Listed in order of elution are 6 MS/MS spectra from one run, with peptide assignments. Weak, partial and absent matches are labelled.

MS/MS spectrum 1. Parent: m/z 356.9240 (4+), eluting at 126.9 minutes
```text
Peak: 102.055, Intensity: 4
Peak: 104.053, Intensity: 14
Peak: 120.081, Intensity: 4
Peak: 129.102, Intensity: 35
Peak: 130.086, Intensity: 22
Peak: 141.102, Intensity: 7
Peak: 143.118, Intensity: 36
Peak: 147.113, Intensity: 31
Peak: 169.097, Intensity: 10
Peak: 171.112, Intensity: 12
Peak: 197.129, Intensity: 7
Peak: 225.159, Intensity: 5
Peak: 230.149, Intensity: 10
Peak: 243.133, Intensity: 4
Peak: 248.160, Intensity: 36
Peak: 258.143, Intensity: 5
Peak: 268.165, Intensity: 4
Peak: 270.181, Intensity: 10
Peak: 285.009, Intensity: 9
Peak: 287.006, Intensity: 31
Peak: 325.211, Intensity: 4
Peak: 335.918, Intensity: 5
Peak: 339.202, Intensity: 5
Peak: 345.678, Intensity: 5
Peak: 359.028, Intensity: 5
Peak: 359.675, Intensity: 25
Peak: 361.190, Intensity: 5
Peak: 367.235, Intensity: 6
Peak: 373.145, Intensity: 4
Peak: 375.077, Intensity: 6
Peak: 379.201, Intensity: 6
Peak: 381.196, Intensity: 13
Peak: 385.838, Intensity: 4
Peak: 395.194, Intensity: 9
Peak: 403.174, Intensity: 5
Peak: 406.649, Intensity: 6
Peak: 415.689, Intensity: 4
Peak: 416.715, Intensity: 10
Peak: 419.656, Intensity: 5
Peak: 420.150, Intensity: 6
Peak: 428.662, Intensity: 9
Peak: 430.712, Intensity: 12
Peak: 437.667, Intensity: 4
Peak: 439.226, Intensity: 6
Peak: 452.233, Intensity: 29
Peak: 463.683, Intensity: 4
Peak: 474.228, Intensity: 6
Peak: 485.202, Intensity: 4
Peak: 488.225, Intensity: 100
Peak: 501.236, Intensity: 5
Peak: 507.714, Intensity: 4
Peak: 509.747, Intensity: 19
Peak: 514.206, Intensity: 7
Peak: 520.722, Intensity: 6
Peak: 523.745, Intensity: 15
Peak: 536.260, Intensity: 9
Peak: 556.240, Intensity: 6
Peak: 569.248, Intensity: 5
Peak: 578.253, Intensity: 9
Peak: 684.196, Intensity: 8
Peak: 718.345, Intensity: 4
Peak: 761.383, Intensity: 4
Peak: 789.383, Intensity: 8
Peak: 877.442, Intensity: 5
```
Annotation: y1 +K 147.11, y2 +T 248.16, y3 +M 379.20, y8^2 437.67, y11^2 +PAI 578.25, b2 +GL 171.11, b3 +V 270.18, b4 +P 367.24, b7 +AIE[+37.9469] 718.35, b8 +A 789.38, y1-18 129.10, y1-17 130.09, y2-18 230.15, y3-18 361.19, y8-18^2 428.66, y9-18^2 485.20, y10-18^2 520.72, y11-18^2 569.25, a2 143.12, a8 761.38, internal VPA 268.17, M immonium 104.05
Top candidate: GLVPAIEAADAMTK, carrying a calcium ion in place of two protons (+37.947 Da) at an undetermined site
Confidence: highly likely, 90%

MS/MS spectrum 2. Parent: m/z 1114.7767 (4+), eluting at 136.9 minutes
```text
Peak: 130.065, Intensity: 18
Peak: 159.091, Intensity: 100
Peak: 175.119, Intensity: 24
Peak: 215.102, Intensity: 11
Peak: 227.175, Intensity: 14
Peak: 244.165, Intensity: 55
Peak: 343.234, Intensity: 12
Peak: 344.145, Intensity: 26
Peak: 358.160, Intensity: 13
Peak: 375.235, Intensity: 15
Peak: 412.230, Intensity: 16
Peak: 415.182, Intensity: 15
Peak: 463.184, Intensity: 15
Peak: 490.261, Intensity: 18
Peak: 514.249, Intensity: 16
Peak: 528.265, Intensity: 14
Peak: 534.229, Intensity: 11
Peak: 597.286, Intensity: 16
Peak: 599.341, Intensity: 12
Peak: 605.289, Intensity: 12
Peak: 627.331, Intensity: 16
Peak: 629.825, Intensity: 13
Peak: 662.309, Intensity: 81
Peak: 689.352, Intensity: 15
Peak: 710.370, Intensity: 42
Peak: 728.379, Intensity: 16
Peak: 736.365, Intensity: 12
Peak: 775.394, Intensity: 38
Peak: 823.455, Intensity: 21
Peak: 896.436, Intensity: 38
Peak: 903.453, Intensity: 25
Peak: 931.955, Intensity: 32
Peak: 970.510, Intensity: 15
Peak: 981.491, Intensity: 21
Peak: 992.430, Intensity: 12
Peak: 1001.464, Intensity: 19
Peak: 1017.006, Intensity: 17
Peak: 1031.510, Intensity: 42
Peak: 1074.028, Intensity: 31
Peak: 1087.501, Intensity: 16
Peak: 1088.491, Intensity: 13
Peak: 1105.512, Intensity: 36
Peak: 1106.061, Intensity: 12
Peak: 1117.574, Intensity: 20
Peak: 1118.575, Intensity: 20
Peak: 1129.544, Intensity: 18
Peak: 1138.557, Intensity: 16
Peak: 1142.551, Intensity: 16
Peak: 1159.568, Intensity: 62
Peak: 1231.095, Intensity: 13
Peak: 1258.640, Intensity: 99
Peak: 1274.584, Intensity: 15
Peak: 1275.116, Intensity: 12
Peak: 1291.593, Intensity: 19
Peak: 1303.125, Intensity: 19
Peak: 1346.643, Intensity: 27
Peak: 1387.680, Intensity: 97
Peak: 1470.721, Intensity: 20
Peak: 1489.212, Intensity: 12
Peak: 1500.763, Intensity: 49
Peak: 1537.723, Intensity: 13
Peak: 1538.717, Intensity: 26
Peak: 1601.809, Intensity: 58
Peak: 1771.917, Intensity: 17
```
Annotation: y3 +HQK 412.23, y11 1258.64, y11^2 629.83, y13 +PD 1470.72, y16^2 +PSH 896.44, y17^2 +A 931.96, y18^2 +V 981.49, y19^2 +A 1017.01, y20^2 +N 1074.03, y22^2 +WQ 1231.10, y24^2 +GS 1303.13, y25^2 +S 1346.64, y28^2 +DGL 1489.21, b8 992.43, b9 +I 1105.51, b10 +W 1291.59, y21-17^2 1129.54, b9-18 1087.50, b9-17 1088.49, internal DLD 344.15, internal PSHPD 534.23, W immonium 159.09
Top candidate: EYNKDLDNIWWDGLSGSWQNAVAPSHPDPIAGNHAWHQK isolated at M+2
Confidence: highly likely, 90%

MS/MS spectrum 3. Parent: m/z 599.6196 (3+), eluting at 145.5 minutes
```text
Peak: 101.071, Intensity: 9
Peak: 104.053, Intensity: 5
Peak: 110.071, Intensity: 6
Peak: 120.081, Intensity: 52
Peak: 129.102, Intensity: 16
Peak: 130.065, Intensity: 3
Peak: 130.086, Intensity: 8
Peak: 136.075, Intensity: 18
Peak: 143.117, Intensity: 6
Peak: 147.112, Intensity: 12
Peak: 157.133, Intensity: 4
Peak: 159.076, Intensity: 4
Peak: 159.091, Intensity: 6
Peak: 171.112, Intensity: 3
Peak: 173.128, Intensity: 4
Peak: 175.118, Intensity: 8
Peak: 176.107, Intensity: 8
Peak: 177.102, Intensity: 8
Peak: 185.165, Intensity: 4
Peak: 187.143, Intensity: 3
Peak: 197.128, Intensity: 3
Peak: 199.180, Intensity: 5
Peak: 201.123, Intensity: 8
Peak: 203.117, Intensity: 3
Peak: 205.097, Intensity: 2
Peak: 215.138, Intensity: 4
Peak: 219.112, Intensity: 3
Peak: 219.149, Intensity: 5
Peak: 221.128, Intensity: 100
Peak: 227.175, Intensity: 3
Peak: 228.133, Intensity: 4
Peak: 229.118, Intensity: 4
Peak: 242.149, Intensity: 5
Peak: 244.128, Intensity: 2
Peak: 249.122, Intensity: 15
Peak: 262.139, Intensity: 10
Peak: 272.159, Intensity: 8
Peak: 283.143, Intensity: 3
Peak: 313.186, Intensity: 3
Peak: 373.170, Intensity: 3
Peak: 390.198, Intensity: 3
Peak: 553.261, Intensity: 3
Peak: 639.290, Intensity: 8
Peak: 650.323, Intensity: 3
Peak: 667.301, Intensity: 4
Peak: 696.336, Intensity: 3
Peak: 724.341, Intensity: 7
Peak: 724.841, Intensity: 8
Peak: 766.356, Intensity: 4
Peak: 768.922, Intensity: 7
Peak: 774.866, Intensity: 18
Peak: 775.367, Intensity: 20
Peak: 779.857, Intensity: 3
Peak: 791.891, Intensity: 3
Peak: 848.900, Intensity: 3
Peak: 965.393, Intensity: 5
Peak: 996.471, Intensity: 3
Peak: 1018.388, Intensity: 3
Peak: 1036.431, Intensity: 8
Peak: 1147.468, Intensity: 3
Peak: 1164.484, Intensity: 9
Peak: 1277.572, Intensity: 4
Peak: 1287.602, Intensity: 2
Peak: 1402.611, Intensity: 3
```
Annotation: y1 +K 147.11, y2 +D 262.14, y3 +Q 390.20, y4 +Y 553.26, y5 +N 667.30, y7 +FE[+21.9819] 965.39, y8 +A 1036.43, y9 +Q 1164.48, y10 +I 1277.57, y10^2 639.29, y12^2 +GI 724.34, y13^2 +T 774.87, b2 +TF 249.12, y1-18 129.10, y1-17 130.09, y2-18 244.13, y3-17 373.17, y9-17 1147.47, y13-17^2 766.36, a2 221.13, internal GI-28 143.12, internal TG 159.08, internal GI 171.11, internal II-28 199.18, internal AF 219.11, internal II 227.18, internal IQ 242.15, internal TGI 272.16, internal IQA 313.19, Q immonium 101.07, F immonium 120.08, Y immonium 136.08, y12^2+i 724.84, y13^2+i 775.37
Top candidate: TFTGIIQAFENYQDK, carrying a sodium ion in place of a proton (+21.982 Da) at an undetermined site
Confidence: highly likely, 90%

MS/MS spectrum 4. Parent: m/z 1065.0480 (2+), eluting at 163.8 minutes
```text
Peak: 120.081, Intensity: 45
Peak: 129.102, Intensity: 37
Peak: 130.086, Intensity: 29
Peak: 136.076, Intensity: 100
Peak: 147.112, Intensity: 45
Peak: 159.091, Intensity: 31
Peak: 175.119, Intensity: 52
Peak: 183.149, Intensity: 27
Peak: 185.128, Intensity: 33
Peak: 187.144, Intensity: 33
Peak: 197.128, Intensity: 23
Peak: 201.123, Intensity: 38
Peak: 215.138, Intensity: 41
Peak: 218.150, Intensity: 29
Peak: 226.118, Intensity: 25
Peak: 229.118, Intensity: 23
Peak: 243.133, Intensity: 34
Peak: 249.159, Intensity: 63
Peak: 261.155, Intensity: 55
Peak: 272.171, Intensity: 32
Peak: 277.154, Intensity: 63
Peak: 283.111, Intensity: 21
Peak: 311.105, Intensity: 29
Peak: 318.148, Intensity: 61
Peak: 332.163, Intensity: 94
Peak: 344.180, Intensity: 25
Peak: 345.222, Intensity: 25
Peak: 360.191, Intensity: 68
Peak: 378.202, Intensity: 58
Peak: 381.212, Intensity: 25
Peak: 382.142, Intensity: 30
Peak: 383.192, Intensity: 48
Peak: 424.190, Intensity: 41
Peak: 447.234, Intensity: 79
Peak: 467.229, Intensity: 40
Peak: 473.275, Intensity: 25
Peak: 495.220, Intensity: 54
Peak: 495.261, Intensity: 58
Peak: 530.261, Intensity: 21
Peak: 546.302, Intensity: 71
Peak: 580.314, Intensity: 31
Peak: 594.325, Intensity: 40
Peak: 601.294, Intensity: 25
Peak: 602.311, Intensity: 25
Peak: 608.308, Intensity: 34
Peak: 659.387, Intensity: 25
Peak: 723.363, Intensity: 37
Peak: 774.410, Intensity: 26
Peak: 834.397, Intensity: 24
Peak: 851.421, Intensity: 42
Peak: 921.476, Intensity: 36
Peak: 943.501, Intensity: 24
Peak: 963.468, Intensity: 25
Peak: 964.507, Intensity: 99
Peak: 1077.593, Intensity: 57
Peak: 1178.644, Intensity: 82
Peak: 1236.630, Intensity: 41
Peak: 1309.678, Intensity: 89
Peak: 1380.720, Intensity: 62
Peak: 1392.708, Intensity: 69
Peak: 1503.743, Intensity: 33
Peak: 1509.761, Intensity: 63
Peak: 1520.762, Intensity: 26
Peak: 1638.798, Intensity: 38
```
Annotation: y1 +K 147.11, y2 +N 261.16, y3 +W 447.23, y4 +V 546.30, y5 +I 659.39, y6 +D 774.41, y7 +F 921.48, y10 +ESV 1236.63, y12 +GV 1392.71, y13 +Q 1520.76, b2 +LA 185.13, b3 +M[+15.9949] 332.16, b4 +Y 495.22, b5 +L 608.31, y1-18 129.10, y1-17 130.09, y13-17 1503.74, y16-18^2 963.47, a4 467.23, a5 580.31, internal AM[+15.9949]Y 382.14, internal M[+15.9949]YL 424.19, F immonium 120.08, Y immonium 136.08, W immonium 159.09
Top candidate: LAM[+15.9949]YLQGVESVFDIVWNK isolated at M+1
Confidence: almost certain, 99%

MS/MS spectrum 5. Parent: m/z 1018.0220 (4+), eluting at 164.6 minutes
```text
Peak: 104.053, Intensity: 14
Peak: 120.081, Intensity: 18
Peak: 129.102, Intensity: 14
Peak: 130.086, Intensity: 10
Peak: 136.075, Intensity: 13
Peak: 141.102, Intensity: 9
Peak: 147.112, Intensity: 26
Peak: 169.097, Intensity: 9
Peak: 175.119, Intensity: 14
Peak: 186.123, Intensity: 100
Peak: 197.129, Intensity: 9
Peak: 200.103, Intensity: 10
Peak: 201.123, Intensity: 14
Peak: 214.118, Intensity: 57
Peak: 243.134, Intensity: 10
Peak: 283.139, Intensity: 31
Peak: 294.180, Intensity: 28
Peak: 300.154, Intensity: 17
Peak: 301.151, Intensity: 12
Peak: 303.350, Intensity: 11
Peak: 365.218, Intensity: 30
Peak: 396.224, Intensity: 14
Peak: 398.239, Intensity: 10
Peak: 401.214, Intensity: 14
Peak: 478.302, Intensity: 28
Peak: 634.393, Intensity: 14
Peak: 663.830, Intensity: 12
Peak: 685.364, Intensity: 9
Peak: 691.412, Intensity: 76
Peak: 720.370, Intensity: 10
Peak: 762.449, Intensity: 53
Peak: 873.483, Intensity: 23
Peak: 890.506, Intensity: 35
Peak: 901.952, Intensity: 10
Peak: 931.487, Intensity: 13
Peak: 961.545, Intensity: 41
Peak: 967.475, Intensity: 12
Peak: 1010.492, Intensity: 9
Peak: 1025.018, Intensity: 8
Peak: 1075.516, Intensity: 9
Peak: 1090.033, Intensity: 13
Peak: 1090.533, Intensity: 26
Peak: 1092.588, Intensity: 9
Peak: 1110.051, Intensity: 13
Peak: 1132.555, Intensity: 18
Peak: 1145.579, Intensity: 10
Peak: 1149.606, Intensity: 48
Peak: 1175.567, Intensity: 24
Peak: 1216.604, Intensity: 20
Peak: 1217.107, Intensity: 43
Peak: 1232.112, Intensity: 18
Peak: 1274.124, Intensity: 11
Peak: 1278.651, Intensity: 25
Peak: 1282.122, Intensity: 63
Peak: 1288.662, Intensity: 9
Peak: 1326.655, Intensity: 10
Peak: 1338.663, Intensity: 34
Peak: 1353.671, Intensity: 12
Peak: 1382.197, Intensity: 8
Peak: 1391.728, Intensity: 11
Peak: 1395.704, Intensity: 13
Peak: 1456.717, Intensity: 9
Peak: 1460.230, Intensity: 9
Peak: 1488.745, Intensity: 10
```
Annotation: y1 +K 147.11, y2 +F 294.18, y3 +A 365.22, y4 +L 478.30, y6 +GV 634.39, y7 +G 691.41, y8 +A 762.45, y9 +Q 890.51, y10 +A 961.55, y11 +M 1092.59, y12 +G 1149.61, y13 +E 1278.65, y14 +I 1391.73, b2 +NV 214.12, b3 +S 301.15, b13 1456.72, b19^2 1090.03, b22^2 +PGV 1216.60, b23^2 +M 1282.12, b24^2 +I 1338.66, y1-18 129.10, y1-17 130.09, y9-17 873.48, b3-18 283.14, b4-18 396.22, a2 186.12, internal AQ 200.10, internal SI 201.12, internal IE 243.13, internal IEG 300.15, M immonium 104.05, F immonium 120.08, Y immonium 136.08, b19^2+i 1090.53, b22^2+i 1217.11
Top candidate: NVSISEPIFQGHFPDHPIYPGVMIIEGMAQAGGVLAFK isolated at M+2
Confidence: almost certain, 99%

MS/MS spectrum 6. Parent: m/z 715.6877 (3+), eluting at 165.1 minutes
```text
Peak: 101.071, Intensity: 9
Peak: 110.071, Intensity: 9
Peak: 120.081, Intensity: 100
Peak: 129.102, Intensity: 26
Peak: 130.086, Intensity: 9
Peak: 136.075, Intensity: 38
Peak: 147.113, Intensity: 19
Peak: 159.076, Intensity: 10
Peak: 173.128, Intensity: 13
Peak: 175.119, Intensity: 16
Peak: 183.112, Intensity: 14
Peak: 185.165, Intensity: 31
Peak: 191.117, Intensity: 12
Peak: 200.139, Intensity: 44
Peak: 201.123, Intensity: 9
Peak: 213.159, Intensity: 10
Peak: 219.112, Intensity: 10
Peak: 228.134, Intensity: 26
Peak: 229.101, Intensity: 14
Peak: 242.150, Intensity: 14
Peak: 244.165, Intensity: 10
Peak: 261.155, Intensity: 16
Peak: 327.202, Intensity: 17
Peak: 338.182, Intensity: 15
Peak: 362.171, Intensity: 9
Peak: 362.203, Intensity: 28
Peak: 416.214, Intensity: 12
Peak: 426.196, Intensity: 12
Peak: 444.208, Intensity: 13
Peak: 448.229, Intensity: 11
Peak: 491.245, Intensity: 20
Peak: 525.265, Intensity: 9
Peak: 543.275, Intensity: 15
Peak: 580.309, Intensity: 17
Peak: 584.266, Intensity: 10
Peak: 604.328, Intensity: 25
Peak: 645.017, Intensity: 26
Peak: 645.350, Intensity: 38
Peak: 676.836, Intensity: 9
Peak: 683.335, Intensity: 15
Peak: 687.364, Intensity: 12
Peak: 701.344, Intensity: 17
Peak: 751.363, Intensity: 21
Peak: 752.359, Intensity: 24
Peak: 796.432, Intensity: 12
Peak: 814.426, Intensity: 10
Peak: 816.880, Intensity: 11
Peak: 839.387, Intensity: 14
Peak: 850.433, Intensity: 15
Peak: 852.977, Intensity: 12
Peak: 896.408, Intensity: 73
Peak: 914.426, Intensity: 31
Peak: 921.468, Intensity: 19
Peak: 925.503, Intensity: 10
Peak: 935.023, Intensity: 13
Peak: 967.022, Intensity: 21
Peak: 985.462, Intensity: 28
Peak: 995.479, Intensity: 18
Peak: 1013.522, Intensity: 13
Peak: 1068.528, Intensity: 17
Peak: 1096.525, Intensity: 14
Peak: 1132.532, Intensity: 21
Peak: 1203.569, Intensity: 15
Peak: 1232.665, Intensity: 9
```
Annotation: no assignments
Top candidate: none found

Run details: The sample: organism: microbial mat metagenome (Epsilon- and Gammaproteobacteria); material: filamentous microbial biofilm; setting: shallow-water marine gas vent, about 3 m depth; extract: total protein, Laemmli buffer and urea, in-gel trypsin digest; method: label-free nanoLC-MS/MS, C18, Q Exactive HF, data-dependent acquisition. The protease used was trypsin.